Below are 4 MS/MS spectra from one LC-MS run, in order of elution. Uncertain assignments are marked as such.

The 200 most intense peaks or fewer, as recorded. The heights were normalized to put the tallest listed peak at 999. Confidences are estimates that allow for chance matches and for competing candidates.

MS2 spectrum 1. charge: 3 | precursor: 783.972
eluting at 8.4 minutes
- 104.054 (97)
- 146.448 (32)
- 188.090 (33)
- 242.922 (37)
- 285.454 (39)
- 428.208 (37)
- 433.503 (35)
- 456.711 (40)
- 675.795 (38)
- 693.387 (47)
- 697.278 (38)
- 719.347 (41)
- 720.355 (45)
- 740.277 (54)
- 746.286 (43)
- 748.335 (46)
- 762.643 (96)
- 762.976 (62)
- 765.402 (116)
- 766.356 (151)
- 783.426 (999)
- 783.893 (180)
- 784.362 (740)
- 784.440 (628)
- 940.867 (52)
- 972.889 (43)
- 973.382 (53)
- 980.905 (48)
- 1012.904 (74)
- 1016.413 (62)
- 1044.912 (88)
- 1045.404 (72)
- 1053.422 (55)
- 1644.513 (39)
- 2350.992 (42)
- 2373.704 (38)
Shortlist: unassigned

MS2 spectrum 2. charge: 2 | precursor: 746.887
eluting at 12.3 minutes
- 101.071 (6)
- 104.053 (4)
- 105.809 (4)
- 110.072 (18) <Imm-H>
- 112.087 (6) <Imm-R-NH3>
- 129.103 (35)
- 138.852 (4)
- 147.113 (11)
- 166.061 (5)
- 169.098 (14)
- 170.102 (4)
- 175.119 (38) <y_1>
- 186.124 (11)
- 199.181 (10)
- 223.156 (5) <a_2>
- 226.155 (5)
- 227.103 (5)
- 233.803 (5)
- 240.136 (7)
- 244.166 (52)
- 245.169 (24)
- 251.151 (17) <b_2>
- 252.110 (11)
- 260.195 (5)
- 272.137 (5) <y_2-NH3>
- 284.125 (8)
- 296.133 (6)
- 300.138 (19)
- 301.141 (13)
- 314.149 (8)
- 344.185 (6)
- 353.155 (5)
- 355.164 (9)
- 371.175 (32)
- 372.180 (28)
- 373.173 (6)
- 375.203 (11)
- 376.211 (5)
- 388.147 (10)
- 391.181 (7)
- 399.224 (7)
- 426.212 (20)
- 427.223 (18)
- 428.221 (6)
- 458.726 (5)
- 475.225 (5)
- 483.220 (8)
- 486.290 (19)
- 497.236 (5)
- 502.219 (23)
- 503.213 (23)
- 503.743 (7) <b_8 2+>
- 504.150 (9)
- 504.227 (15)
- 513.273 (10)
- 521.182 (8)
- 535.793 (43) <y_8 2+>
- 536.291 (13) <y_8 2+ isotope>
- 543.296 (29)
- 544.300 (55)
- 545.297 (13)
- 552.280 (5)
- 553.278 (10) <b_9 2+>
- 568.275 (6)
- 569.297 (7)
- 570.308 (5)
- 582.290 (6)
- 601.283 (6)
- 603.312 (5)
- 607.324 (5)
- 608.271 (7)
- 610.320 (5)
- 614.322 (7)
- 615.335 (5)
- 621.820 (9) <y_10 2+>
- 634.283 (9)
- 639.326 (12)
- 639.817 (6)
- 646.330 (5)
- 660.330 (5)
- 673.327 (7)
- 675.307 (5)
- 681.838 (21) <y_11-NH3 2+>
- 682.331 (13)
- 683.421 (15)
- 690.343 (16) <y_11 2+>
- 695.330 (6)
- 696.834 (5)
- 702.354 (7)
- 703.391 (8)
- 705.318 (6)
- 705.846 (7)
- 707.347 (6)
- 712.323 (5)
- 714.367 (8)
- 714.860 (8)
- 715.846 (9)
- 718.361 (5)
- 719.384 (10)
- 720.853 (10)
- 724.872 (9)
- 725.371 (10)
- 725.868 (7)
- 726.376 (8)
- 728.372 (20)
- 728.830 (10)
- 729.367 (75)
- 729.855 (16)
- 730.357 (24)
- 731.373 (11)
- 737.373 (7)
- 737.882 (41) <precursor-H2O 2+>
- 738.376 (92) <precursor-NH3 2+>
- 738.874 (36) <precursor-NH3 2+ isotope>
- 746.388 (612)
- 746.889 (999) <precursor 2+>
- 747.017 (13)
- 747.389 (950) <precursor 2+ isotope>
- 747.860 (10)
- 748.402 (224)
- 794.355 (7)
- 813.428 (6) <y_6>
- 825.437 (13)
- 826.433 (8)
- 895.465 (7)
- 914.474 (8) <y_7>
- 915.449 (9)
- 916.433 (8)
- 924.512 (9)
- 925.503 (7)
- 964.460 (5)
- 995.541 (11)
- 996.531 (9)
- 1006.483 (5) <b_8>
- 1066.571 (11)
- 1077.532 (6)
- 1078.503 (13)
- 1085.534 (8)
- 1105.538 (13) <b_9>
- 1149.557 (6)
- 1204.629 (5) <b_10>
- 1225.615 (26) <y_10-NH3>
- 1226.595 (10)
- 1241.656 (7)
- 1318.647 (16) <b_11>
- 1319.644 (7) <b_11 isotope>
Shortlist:
1. LHGDRTYYVVNR (85%)
Matched intensity: 53%; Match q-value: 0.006

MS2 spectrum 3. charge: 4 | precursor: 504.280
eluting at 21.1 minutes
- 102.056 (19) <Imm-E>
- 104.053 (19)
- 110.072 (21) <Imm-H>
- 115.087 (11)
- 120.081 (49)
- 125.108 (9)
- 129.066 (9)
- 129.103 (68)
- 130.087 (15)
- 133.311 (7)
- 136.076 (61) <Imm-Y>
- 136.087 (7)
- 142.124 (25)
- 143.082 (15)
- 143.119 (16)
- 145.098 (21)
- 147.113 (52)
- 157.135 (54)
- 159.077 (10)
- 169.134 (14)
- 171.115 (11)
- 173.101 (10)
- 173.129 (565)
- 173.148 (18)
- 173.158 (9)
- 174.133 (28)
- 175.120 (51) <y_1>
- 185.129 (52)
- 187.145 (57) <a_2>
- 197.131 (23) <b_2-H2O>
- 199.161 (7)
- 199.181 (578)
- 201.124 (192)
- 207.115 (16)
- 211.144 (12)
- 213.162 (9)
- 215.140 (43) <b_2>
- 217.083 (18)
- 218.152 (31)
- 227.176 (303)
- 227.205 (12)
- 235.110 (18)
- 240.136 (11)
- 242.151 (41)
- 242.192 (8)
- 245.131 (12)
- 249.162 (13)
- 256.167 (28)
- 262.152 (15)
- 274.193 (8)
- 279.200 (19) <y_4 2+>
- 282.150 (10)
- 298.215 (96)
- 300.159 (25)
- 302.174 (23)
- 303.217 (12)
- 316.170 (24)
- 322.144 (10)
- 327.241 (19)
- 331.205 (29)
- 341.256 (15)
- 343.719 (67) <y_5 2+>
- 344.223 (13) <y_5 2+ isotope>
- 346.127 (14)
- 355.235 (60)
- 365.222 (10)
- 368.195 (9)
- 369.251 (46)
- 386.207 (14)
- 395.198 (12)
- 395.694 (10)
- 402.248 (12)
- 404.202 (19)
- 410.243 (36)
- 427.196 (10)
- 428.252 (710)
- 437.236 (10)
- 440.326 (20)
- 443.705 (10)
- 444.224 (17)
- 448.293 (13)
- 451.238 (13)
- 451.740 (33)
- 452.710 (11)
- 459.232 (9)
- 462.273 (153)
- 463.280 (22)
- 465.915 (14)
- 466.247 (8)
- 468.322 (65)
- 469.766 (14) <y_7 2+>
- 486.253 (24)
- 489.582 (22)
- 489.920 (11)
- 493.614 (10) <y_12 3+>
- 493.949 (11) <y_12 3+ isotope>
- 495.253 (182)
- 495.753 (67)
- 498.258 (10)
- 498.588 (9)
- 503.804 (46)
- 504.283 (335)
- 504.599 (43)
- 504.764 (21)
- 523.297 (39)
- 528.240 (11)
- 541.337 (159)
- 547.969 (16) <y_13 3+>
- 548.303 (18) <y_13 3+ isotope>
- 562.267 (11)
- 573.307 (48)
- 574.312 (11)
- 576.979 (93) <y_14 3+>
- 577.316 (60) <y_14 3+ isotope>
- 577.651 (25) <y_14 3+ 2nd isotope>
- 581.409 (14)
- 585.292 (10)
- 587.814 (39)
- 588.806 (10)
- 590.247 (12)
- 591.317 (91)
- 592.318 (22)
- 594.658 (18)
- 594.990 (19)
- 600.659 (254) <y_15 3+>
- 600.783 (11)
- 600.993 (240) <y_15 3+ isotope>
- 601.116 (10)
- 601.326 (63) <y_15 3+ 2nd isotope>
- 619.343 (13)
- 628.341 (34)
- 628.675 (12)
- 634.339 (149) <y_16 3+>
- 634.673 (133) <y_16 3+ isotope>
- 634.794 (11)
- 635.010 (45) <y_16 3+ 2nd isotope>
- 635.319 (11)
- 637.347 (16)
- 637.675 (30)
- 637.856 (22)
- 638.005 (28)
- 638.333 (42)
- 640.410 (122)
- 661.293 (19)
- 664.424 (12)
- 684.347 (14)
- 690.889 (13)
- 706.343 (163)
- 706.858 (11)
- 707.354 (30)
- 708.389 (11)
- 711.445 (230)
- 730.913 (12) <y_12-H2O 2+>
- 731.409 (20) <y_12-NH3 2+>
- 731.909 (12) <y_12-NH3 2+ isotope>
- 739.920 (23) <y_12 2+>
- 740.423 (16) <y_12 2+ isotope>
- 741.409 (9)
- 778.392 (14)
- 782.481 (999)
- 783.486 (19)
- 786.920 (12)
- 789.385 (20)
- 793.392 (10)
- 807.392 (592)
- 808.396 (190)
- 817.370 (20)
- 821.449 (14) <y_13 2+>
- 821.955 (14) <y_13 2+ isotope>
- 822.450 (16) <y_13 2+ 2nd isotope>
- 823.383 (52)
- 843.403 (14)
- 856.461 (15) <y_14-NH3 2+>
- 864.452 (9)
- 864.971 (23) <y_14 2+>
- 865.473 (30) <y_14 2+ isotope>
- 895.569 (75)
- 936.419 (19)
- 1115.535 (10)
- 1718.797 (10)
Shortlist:
1. LTASYAALREHDELLRR (90%)
Matched intensity: 17%; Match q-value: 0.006
Likely interfering peptide: IIAAVIPPSK/2 at m/z 504.83, with y_1 147.113, b_2 227.176, b_3 298.215, b_4 369.251, y_4 428.252, b_5 468.322, y_5 541.337, b_6 581.409, y_6 640.410, y_7 711.445, y_8 782.481, y_9 895.569

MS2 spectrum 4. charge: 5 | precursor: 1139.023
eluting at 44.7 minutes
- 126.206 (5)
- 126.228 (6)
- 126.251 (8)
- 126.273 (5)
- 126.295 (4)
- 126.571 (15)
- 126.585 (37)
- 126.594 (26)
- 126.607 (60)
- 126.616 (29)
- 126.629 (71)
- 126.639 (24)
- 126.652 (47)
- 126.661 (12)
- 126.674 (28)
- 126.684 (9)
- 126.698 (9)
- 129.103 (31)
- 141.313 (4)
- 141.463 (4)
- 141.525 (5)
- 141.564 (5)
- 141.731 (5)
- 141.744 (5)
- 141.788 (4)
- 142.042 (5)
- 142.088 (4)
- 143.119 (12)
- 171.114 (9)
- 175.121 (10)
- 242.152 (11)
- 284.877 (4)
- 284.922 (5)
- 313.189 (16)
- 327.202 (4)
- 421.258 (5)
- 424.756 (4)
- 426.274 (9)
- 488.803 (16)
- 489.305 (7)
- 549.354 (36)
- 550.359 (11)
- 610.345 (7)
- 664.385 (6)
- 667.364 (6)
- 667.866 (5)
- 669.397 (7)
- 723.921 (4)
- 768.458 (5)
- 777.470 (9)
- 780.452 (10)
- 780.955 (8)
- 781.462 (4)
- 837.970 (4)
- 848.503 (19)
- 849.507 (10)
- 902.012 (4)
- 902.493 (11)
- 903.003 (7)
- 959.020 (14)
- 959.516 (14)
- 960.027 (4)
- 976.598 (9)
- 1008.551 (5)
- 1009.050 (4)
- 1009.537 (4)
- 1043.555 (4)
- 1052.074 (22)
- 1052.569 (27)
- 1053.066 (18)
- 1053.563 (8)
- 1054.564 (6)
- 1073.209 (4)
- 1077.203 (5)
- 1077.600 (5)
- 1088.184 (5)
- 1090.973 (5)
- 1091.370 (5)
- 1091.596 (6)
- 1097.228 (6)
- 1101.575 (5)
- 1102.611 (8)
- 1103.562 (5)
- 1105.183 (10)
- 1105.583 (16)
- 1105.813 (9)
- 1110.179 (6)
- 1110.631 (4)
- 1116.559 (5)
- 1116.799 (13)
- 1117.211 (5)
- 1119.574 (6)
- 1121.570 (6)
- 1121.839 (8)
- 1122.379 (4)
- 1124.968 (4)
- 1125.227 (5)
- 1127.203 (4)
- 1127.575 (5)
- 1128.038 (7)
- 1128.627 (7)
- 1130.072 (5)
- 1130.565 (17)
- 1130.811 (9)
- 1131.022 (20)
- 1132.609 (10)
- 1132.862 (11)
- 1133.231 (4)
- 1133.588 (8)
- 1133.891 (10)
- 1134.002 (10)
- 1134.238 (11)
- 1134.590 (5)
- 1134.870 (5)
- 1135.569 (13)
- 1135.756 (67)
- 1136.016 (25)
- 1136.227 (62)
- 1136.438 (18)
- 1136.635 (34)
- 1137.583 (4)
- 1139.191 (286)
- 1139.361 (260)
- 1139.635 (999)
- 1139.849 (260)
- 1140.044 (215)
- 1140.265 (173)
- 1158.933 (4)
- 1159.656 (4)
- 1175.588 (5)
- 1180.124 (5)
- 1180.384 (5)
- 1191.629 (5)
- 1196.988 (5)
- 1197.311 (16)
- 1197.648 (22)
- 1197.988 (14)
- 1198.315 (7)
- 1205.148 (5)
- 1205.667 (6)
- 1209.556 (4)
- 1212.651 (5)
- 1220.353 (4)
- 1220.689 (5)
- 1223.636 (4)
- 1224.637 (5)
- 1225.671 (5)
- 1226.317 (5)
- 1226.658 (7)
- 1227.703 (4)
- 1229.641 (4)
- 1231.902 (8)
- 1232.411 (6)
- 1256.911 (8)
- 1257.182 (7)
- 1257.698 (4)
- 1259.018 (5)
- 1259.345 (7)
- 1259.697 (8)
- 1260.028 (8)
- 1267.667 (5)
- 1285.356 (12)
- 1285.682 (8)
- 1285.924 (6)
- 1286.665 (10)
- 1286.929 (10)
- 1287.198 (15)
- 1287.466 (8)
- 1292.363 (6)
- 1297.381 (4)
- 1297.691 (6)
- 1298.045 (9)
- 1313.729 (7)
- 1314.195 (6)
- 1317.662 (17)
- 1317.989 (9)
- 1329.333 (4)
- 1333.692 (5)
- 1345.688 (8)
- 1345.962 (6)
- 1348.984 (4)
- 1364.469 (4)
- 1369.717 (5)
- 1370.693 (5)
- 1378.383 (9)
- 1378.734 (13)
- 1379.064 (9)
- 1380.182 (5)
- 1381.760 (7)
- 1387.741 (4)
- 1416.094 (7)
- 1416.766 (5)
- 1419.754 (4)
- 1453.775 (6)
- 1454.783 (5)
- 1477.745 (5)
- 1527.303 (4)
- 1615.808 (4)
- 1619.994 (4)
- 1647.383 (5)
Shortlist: not identified

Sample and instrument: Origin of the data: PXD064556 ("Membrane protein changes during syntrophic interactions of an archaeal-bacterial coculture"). The study's record names Nitratidesulfovibrio vulgaris str. Hildenborough and Methanococcus maripaludis S2. Recorded for this sample: material: whole cells; medium: CCMA medium, anaerobic, 37 °C; time: stationary phase. The proteins had been digested by trypsin. These are HCD spectra acquired on Orbitrap Exploris 480.